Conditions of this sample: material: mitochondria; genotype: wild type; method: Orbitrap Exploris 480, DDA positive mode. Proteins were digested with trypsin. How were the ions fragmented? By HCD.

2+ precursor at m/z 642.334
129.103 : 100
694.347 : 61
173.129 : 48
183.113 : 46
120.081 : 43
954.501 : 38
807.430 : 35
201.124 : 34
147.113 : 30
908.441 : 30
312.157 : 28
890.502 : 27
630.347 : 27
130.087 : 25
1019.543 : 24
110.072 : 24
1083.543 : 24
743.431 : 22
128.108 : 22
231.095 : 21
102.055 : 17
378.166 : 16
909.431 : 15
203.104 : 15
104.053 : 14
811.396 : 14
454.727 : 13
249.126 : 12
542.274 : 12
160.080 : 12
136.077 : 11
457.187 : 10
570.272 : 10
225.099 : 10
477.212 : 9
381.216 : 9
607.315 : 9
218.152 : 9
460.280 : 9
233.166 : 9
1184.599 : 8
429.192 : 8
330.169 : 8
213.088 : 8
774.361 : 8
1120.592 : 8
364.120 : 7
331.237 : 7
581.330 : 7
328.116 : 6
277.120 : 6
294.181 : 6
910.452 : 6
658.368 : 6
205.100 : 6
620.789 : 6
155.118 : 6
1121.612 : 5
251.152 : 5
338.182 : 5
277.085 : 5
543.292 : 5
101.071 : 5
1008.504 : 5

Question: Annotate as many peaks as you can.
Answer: y1+ +K 147.113, y2+ +A 218.152, y3+ +L 331.237, y4+ +E 460.280, y5+ +M(+15.99) 607.315, y6+ +S 694.347, y7+ +L 807.430, y8+ +F 954.501, y9+ +E 1083.543, y9++ 542.274, y10+ +T 1184.599, b2+ +VT 201.124, b3+ +E 330.169, y1-H2O+ 129.103, y1-NH3+ 130.087, y6-CH4SO+ 630.347, y7-CH4SO+ 743.431, y8-CH4SO+ 890.502, y9-CH4SO+ 1019.543, y10-CH4SO+ 1120.592, b2-H2O+ 183.113, b3-H2O+ 312.157, a2+ 173.129, internal EF-CO 249.126, internal M(+15.99)E 277.085, internal EF 277.120, internal SM(+15.99)E 364.120, internal TEF 378.166, imm. E 102.055, imm. M 104.053, imm. F 120.081

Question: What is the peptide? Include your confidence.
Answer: VTEFLSM(+15.99)ELAK, probability 99%

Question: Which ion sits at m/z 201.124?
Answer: That peak, m/z 201.124, is b2+: the first 2 residues (VT), charge 1+.

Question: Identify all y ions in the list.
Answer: y1, y2, y3, y4, y5, y6, y7, y8, y9 and y10.